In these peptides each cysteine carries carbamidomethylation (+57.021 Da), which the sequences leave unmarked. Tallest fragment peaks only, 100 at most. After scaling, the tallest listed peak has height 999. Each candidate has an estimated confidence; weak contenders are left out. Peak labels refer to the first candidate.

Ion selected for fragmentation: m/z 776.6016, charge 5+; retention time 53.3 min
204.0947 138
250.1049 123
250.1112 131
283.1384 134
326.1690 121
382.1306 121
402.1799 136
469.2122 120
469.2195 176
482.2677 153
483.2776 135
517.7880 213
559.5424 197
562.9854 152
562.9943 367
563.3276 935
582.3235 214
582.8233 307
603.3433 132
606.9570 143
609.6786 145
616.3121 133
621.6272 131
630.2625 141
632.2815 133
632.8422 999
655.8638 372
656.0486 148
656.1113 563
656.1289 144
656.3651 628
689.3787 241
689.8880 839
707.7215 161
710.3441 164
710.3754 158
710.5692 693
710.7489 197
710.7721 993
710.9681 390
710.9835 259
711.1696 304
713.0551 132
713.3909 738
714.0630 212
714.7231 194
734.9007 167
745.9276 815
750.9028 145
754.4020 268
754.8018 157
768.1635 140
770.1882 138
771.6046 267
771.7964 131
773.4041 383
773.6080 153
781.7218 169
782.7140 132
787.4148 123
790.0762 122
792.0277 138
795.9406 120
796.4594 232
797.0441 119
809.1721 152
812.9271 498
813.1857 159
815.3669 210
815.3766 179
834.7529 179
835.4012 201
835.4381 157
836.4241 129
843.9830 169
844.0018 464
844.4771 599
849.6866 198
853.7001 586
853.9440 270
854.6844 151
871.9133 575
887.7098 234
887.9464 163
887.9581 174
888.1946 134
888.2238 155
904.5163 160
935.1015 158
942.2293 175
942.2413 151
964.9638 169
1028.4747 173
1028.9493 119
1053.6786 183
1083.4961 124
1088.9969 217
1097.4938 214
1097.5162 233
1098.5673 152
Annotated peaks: 517.7880 (y(9)(2+)); 582.3235 (y(10)(2+)); 632.8422 (y(11)(2+)); 689.3787 (y(12)(2+)); 745.9276 (y(13)(2+)); 843.9830 (y(15)(2+)); 562.9943 (y(15)(3+)); 713.0551 (y(19)(3+)); 469.2195 (b(3)); 632.2815 (b(4)); 630.2625 (b(9)(2+)); 871.9133 (b(13)(2+)); 1028.4747 (b(16)(2+)); 797.0441 (b(19)(3+)); 834.7529 (b(20)(3+)); 582.8233 (y(10)(2+) isotope)
Interpretation: IW[Dioxidation]HYTFYTDLRVDPSEHPVLLTEAPLNPRPNR
P(correct): 40%
Alternatives: none of these [60%]
Measured neutral mass: 3877.972 Da

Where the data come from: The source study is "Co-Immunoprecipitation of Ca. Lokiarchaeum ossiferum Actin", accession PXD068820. This one is from Candidatus Lokiarchaeum ossiferum. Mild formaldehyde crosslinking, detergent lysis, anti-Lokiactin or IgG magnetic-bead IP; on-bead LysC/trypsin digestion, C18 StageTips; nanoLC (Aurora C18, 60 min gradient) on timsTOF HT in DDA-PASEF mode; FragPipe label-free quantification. Sample details: material: formaldehyde-crosslinked cell lysate; treatment: anti-Lokiactin antibody pull-down; extract: immunoprecipitation, on-bead digest. Peptides were generated by digestion with trypsin. Run on timsTOF HT.